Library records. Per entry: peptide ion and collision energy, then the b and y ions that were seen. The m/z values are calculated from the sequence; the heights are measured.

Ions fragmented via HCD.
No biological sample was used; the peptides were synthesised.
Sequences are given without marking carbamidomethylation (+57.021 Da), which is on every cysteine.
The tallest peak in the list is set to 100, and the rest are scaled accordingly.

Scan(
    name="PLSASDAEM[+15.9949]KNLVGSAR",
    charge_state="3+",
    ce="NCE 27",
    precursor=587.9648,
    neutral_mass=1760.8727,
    mz=[175.12, 211.14, 246.16, 298.18, 333.19, 369.21, 390.21, 422.75, 456.25, 489.28, 496.27, 523.74, 560.79, 571.27, 580.77, 596.31, 602.36, 637.31, 642.31, 653.82, 686.84, 697.34, 716.40, 732.86, 771.35, 776.38, 832.92, 844.50, 918.39, 991.54, 1046.48],
    relInt=[1, 19, 1, 4, 1, 2, 12, 1, 1, 12, 4, 1, 1, 3, 4, 9, 5, 5, 1, 3, 1, 11, 10, 10, 3, 100, 25, 2, 2, 1, 1],
    annotation=["y1+", "b2+", "y2+", "b3+", "y3+", "b4+", "y4+", "y8++", "b5+", "y5+", "y9++", "b10++", "y10++", "b6+", "b11++", "y11++", "y6+", "b12++", "b7+", "y12++", "b13++", "y13++", "y7+", "y14++", "b8+", "y15++", "y16++", "y8+", "b9+", "y9+", "b10+"]
)

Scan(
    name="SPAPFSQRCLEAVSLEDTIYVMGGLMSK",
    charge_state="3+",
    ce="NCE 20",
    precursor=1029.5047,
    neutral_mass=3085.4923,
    mz=[147.11, 592.31, 672.82, 722.35, 722.36, 723.35, 765.87, 822.41, 822.42, 886.94, 944.45, 985.48, 994.97, 1051.51, 1098.57, 1133.05, 1144.56, 1199.62, 1248.10, 1250.62, 1276.61, 1314.64, 1344.64, 1443.69, 1443.70, 1556.77, 1643.80, 1643.82],
    relInt=[15, 27, 30, 60, 60, 39, 22, 55, 55, 43, 34, 100, 31, 35, 38, 22, 10, 23, 13, 16, 17, 45, 19, 28, 28, 13, 18, 18],
    annotation=["y1+", "y6+", "b12++", "y13++", "b13++", "y7+", "b14++", "b15++", "y8+", "b16++", "b17++", "y9+", "b18++", "b19++", "y10+", "b20++", "b10+", "y11+", "b22++", "y22++", "b23++", "y12+", "b12+", "y13+", "b13+", "y14+", "y15+", "b15+"]
)

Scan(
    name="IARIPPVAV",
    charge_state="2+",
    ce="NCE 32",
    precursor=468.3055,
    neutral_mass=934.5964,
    mz=[118.09, 185.13, 189.12, 227.66, 276.19, 324.71, 341.23, 374.25, 385.24, 409.77, 454.31, 482.30, 551.37, 648.42, 747.49, 751.48, 818.52, 822.52],
    relInt=[42, 1, 63, 2, 100, 66, 18, 5, 3, 4, 23, 8, 8, 2, 98, 3, 45, 5],
    annotation=["y1+", "b2+", "y2+", "b4++", "b5++", "b6++", "b3+", "b7++", "y4+", "b8++", "b4+", "y5+", "b5+", "b6+", "b7+", "y7+", "b8+", "y8+"]
)

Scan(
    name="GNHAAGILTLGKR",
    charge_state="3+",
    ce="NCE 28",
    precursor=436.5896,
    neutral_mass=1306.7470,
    mz=[172.07, 175.12, 180.62, 237.16, 287.69, 303.21, 309.13, 311.16, 344.23, 360.24, 367.70, 380.17, 418.22, 429.28, 451.20, 464.80, 473.32, 500.32, 508.23, 568.85, 574.37, 621.31, 687.45, 734.39, 835.44, 857.56],
    relInt=[3, 15, 1, 12, 29, 4, 12, 5, 24, 65, 3, 8, 10, 4, 7, 13, 61, 17, 26, 16, 100, 68, 23, 14, 7, 2],
    annotation=["b2+", "y1+", "y3++", "y4++", "y5++", "y2+", "b3+", "b7++", "y6++", "y3+", "b8++", "b4+", "b9++", "y8++", "b5+", "y9++", "y4+", "y10++", "b6+", "y11++", "y5+", "b7+", "y6+", "b8+", "b9+", "y8+"]
)

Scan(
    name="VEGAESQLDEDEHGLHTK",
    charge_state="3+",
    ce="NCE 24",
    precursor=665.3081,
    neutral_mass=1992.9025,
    mz=[147.11, 229.12, 286.14, 357.18, 385.22, 647.31, 711.34, 754.85, 819.37, 854.89, 883.40, 947.92],
    relInt=[3, 36, 4, 5, 3, 12, 4, 20, 18, 7, 100, 22],
    annotation=["y1+", "b2+", "b3+", "b4+", "y3+", "y11++", "y12++", "y13++", "y14++", "y15++", "y16++", "y17++"]
)

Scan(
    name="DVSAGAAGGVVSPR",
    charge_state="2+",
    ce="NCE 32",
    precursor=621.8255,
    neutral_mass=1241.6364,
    mz=[175.12, 215.10, 272.17, 302.13, 359.20, 371.71, 373.17, 407.23, 430.19, 435.74, 458.27, 471.26, 501.23, 514.78, 557.34, 572.27, 614.36, 629.29, 671.38, 686.31, 742.42, 785.38, 813.46, 870.48, 941.52, 1028.55],
    relInt=[13, 45, 16, 21, 29, 1, 4, 1, 9, 2, 23, 2, 9, 1, 8, 4, 25, 1, 100, 2, 84, 1, 28, 83, 24, 33],
    annotation=["y1+", "b2+", "y2+", "b3+", "y3+", "y8++", "b4+", "y9++", "b5+", "y10++", "y4+", "y11++", "b6+", "y12++", "y5+", "b7+", "y6+", "b8+", "y7+", "b9+", "y8+", "b10+", "y9+", "y10+", "y11+", "y12+"]
)

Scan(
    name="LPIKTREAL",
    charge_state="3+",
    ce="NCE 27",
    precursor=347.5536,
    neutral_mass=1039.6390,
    mz=[132.10, 203.14, 211.14, 359.22, 415.76, 455.28, 464.28, 488.28, 589.33, 717.43, 830.51],
    relInt=[6, 1, 15, 10, 14, 6, 61, 3, 33, 100, 30],
    annotation=["y1+", "y2+", "b2+", "y6++", "y7++", "b8++", "y8++", "y4+", "y5+", "y6+", "y7+"]
)

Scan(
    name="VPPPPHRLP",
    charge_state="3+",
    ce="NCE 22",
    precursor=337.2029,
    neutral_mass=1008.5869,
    mz=[197.13, 310.19, 358.71, 407.24, 455.77, 488.29, 619.37, 716.42],
    relInt=[7, 9, 34, 100, 53, 42, 14, 12],
    annotation=["b2+", "y5++", "y6++", "y7++", "y8++", "b5+", "y5+", "y6+"]
)

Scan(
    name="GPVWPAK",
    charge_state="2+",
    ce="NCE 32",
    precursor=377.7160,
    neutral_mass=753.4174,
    mz=[147.11, 155.08, 218.15, 251.14, 254.15, 315.20, 349.21, 440.23, 501.28, 537.28, 600.35, 697.40],
    relInt=[21, 55, 15, 1, 9, 100, 9, 3, 34, 1, 13, 1],
    annotation=["y1+", "b2+", "y2+", "y4++", "b3+", "y3+", "y6++", "b4+", "y4+", "b5+", "y5+", "y6+"]
)

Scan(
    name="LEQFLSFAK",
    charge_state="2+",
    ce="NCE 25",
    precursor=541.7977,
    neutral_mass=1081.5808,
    mz=[147.11, 218.15, 243.13, 365.22, 371.19, 420.73, 452.25, 485.26, 565.33, 712.40, 840.46, 969.50],
    relInt=[15, 5, 67, 9, 20, 22, 28, 13, 22, 49, 100, 18],
    annotation=["y1+", "y2+", "b2+", "y3+", "b3+", "y7++", "y4+", "y8++", "y5+", "y6+", "y7+", "y8+"]
)

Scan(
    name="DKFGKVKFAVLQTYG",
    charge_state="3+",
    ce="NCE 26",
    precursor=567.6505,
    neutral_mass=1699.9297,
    mz=[239.10, 244.13, 340.15, 391.20, 402.24, 468.21, 560.83, 576.31, 617.37, 675.38, 681.40, 729.41, 731.92, 813.46, 1021.58, 1120.65, 1233.74],
    relInt=[57, 10, 12, 6, 1, 1, 10, 3, 21, 7, 43, 2, 100, 3, 2, 3, 2],
    annotation=["y2+", "b2+", "y3+", "b3+", "b7++", "y4+", "b10++", "b5+", "b11++", "b6+", "b12++", "y13++", "b13++", "b14++", "b9+", "b10+", "b11+"]
)